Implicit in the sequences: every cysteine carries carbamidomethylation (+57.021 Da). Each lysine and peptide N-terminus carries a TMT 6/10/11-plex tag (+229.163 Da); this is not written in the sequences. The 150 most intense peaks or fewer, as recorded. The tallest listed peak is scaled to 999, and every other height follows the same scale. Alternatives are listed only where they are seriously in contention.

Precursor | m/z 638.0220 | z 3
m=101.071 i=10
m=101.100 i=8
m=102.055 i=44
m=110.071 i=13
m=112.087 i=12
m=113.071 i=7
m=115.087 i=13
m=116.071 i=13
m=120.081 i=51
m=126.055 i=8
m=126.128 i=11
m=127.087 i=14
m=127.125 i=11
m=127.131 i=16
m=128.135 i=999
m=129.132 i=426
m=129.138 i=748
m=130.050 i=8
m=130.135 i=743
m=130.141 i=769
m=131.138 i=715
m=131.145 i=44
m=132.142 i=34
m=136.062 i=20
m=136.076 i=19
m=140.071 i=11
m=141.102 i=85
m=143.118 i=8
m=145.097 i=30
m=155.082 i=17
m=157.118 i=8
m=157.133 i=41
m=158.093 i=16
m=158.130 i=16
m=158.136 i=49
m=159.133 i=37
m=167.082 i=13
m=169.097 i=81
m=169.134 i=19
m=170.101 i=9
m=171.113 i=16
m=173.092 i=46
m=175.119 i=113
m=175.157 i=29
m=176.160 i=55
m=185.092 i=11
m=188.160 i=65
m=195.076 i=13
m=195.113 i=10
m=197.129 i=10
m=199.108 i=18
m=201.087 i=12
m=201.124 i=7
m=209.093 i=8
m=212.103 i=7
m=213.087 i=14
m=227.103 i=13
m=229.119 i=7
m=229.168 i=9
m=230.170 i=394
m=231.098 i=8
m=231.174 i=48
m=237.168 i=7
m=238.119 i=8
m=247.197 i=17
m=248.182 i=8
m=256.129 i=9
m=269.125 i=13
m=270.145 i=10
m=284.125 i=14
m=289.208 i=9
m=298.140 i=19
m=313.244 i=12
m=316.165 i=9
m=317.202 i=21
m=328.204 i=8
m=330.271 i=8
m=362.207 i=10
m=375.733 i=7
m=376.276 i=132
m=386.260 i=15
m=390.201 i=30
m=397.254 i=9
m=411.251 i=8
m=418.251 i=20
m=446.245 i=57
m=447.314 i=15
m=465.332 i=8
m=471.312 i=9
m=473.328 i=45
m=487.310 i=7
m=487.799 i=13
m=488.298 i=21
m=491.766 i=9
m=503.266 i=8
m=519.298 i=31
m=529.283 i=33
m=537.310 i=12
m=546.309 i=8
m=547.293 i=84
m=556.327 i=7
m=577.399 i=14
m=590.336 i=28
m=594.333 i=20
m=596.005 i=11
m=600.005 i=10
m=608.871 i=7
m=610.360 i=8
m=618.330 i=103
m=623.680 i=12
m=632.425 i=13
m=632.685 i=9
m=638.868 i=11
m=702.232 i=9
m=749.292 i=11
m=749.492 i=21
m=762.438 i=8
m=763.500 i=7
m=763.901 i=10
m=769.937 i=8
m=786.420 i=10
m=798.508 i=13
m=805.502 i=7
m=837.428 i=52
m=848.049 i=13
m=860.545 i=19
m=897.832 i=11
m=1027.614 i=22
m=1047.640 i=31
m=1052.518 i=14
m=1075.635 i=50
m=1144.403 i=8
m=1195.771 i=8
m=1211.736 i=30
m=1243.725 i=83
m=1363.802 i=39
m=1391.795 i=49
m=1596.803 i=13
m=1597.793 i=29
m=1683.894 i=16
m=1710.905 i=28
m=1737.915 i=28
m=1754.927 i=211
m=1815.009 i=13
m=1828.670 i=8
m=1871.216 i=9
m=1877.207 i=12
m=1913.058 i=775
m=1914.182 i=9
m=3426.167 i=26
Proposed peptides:
1. CLKNTPAFFAER (90%)
Calculated monoisotopic mass: 1911.0442 Da
Intensity explained: 62%
Bond coverage: 6 of 11
From protein: Annexin A11 (ANXA11, P50995)
Location: 428-439
Protein's organism: Homo sapiens
Neutral mass: 1911.044 Da
What each peak is:
| m/z | ion |
|---|---|
| 102.055 | E immonium |
| 112.087 | R-NH3 immonium |
| 120.081 | F immonium |
| 126.128 | reporter |
| 127.125 | reporter |
| 127.131 | reporter |
| 128.135 | reporter |
| 129.132 | reporter |
| 129.138 | reporter |
| 130.135 | reporter |
| 130.141 | reporter |
| 131.138 | reporter |
| 131.145 | reporter |
| 132.142 | reporter isotope |
| 158.093 | y(1)-NH3 |
| 175.119 | y(1) |
| 230.170 | cleaved tag |
| 231.174 | cleaved tag isotope |
| 362.207 | a(1) |
| 390.201 | b(1) |
| 487.799 | b(4)++ |
| 837.428 | y(7) |
| 860.545 | b(3) |
| 1047.640 | a(5) |
| 1052.518 | y(9) |
| 1075.635 | b(5) |
| 1243.725 | b(7) |

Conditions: Taxonomy: Homo sapiens. The sample: strain: SPC2 induced pluripotent stem cell line; material: iPSC-derived alveolar epithelial type 2 cells; time: day 113 of differentiation; medium: CK+DCI medium, 3D Matrigel alveolospheres. Enzymatic digestion was performed using trypsin. Spectra were acquired on Q Exactive HF-X. Peaks come from MaxQuant's processed lists, in which most multiply charged fragments are given as 1+.